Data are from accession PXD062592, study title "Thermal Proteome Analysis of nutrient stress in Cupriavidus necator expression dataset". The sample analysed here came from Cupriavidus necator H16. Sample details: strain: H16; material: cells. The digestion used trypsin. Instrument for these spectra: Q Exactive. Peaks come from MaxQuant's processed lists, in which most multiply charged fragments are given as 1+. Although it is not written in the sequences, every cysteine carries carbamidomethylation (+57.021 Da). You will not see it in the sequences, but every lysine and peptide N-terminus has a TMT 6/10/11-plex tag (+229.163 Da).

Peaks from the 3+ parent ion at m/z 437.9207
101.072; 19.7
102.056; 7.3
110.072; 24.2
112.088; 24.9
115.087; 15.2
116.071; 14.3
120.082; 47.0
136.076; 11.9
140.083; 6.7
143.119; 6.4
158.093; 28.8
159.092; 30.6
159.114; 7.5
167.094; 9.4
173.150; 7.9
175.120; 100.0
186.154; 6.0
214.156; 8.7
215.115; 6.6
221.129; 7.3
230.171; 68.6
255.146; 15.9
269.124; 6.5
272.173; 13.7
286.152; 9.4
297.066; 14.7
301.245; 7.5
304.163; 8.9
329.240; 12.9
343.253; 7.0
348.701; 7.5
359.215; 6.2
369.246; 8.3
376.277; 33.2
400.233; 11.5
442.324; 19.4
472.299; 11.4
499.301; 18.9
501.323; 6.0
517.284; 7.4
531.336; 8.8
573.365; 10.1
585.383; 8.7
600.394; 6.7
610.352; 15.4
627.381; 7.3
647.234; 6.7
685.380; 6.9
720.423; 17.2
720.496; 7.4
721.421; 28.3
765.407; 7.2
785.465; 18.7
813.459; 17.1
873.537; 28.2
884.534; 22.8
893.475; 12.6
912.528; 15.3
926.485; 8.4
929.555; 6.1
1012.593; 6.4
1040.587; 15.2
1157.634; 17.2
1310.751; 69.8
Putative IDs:
1. RPSGWVQPR	very high
Elemental formula: C56[13C]4H95N18[15N]O14 | Share of listed intensity explained: 44% | Bond coverage: 6 of 8 | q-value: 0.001 | Protein match: Glucans biosynthesis protein G (opgG, Q0K1V5) | Precursor neutral mass: 1310.740 Da
Peaks accounted for: 175.120 (y1); 230.171 (intact tag); 159.092 (immonium W); 158.093 (y1-NH3); 112.088 (immonium R-NH3); 884.534 (a6); 101.072 (immonium Q); 499.301 (y4); 785.465 (a5); 813.459 (b5); 255.146 (y2-NH3); 610.352 (b4-NH3); 912.528 (b6); 1040.587 (b7); 272.173 (y2); 400.233 (y3); 926.485 (y8); 627.381 (b4); 685.380 (y5); 1012.593 (a7)